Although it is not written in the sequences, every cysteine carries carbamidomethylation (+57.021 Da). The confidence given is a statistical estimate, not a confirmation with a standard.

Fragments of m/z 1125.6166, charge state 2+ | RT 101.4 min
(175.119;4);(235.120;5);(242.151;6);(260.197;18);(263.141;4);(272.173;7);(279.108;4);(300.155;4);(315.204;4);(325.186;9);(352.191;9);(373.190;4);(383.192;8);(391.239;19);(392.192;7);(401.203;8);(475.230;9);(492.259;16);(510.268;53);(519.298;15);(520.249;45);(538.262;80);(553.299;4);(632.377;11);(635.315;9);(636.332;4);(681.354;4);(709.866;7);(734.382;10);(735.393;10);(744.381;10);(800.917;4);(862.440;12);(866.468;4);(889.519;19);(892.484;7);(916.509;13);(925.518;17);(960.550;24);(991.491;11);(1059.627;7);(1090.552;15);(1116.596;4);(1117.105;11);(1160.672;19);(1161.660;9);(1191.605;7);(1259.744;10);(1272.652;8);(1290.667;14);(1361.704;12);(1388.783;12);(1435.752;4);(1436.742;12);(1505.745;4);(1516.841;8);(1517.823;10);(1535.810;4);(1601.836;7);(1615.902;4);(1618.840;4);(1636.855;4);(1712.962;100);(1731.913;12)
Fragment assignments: 260.197: y2+, 391.239: y3+, 519.298: y4+, 632.377: y5+, 889.519: y8+, 960.550: y9+, 1059.627: y10+, 1160.672: y11+, 1259.744: y12+, 1388.783: y13+, 1516.841: y14+, 1615.902: y15+, 1712.962: y16+, 925.518: y17++, 300.155: b3+, 401.203: b4+, 538.262: b5+, 635.315: b6+, 734.382: b7+, 862.440: b8+, 991.491: b9+, 1090.552: b10+, 1191.605: b11+, 1290.667: b12+, 1361.704: b13+, 681.354: b13++, 709.866: b14++, 1505.745: b15+, 1618.840: b16+, 1731.913: b17+, 866.468: b17++, 916.509: y17-H2O++, 383.192: b4-H2O+, 520.249: b5-H2O+, 1272.652: b12-H2O+, 744.381: b15-H2O++, 1601.836: b16-NH3+, 800.917: b16-H2O++, 510.268: a5+, 1116.596: p-H2O++, 1117.105: p-NH3++, 235.120: int. HP, 242.151: int. LQ, 325.186: int. PVQ, 373.190: int. LQM, 553.299: int. PVQEV
Candidate sequences:
- GELTHPVQEVTVAGSLLQMLK (prob. 99%)
Modifications: none; Formula: C99H168N26O31S; Precursor mass error: +4.3 ppm; Share of listed intensity explained: 84%; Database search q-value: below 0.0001; Organism: Myxococcus xanthus; Order not shown by the fragments: G1-L3, L20-K21

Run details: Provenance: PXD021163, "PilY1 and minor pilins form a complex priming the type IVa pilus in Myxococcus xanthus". The origin of the sample is Myxococcus xanthus DK 1622. The study asks how PilY1 and four minor pilins contribute to type IVa pilus extension in Myxococcus xanthus. Label-free proteomics was used on whole-cell extracts of cells grown on CTT agar and on pull-downs of tagged PilY1.3 or PilW3 against tagged GFP controls, to find interaction partners within the pilus machine. The sample: strain: DK1622 derivative. Protease: trypsin. Instrument for these spectra: Q Exactive.